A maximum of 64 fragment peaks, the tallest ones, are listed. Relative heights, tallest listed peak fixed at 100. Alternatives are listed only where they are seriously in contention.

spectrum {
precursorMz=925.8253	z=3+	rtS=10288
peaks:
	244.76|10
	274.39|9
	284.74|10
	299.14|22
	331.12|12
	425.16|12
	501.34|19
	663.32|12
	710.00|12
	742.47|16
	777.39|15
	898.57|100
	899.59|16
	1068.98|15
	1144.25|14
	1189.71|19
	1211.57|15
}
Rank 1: EYALLGNYDTALVYYQGVLQQILK
Match confidence: 0.60
Observed mass: 2774.454 Da
Fragment ions: y4 at 501.34 | y6 +LQ at 742.47 | y8 +GV at 898.57 | y10 +YQ at 1189.71 | b11 at 1211.57

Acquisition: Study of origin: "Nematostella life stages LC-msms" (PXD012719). Species: Nematostella vectensis. Digested with trypsin. Precursors were fragmented using HCD; instrument: Q Exactive.